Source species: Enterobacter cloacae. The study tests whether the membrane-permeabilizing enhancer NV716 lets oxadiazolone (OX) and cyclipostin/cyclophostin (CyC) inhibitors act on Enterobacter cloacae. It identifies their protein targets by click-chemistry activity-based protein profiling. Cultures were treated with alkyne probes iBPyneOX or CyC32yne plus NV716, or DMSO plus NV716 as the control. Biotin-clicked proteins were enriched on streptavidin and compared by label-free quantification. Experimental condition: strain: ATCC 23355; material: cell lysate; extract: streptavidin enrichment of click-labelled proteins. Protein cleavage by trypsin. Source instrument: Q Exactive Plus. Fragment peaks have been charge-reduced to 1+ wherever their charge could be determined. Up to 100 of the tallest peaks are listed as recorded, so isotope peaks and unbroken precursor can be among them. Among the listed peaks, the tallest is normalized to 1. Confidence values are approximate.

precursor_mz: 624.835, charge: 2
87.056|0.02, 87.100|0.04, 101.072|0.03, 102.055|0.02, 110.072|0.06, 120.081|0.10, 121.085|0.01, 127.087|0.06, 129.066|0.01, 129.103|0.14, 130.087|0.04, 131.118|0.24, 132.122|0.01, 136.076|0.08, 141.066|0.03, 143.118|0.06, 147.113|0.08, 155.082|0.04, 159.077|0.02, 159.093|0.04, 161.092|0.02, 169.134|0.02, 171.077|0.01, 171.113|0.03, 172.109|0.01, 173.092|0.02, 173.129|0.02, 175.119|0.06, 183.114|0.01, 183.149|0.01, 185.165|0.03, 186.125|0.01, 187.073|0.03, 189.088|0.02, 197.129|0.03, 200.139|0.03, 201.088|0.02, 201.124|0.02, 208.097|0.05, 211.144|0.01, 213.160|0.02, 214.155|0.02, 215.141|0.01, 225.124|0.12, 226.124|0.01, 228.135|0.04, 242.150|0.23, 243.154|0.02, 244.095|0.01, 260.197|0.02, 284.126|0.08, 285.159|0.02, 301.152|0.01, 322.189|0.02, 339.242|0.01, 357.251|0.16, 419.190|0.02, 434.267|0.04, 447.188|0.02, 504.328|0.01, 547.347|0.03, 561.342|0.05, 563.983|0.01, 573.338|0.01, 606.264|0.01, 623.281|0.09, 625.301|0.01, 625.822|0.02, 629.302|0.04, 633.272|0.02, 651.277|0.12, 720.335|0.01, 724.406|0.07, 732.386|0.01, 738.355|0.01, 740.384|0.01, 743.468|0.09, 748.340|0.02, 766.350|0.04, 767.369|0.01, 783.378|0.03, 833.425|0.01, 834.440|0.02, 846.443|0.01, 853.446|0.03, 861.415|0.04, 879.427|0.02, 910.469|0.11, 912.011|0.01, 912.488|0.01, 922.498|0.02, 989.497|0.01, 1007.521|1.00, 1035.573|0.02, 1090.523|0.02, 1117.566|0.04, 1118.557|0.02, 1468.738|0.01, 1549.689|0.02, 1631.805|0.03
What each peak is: 101.07 = immonium Q, 102.06 = immonium E, 120.08 = immonium F, 121.09 = immonium F isotope, 127.09 = internal PG-CO, 129.10 = y1-H2O, 130.09 = y1-NH3, 136.08 = immonium Y, 147.11 = y1, 155.08 = internal PG, 159.08 = internal GE-CO, 183.15 = internal PL-CO, 187.07 = internal GE, 211.14 = internal PL, 214.16 = a2, 225.12 = b2-NH3, 226.12 = b2-NH3 isotope, 242.15 = b2, 243.15 = b2 isotope, 260.20 = y2, 284.13 = internal PGE, 339.24 = y3-H2O, 357.25 = y3, 447.19 = internal PGEY, 561.34 = y5, 651.28 = internal PGEYGF, 724.41 = y6, 853.45 = y7, 910.47 = y8, 1007.52 = y9, 1117.57 = y10-H2O
Sequences that fit: {"IQPGEYGFPLK": "99%"}
Molecular formula: C60H89N13O16
Calculated mass: 1247.6550 Da
Share of listed intensity explained: 60%
Bond coverage: 8 of 10
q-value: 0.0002
Stretches of unproven order: I1-Q2, G7-F8